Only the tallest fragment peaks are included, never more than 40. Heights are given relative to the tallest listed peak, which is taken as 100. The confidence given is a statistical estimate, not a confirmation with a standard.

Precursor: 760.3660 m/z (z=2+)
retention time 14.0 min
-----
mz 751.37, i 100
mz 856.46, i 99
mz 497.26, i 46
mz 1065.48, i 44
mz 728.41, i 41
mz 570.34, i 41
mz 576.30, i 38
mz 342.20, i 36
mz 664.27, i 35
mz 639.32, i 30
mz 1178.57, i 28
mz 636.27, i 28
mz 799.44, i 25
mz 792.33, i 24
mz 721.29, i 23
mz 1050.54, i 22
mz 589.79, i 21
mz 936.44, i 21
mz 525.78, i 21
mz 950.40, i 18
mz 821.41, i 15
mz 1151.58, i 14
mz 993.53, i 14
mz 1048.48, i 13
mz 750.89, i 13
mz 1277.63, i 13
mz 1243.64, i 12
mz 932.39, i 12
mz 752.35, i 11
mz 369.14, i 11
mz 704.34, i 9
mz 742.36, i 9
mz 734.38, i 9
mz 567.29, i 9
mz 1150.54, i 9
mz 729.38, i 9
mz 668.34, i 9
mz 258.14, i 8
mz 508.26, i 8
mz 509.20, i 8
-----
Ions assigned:
570.34	y5
728.41	y7
799.44	y8
856.46	y9
993.53	y10
497.26	y10^2+
1050.54	y11
525.78	y11^2+
1151.58	y12
576.30	y12^2+
369.14	b4
664.27	b7
721.29	b8
792.33	b9
950.40	b11
567.29	y12-H2O^2+
509.20	b6-H2O
932.39	b11-H2O
636.27	a7
751.37	precursor-H2O^2+
Best hit: AN[Ammonia-loss]AETGHGAGTPLNAR
Estimated probability: 35%

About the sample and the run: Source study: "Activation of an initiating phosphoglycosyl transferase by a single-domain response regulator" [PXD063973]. Sample from Myxococcus xanthus DK 1622. Sample conditions: strain: DK1622 background; material: cells. Digestion enzyme: trypsin. Peptides were fragmented with HCD and the spectra were recorded on Orbitrap Exploris 480.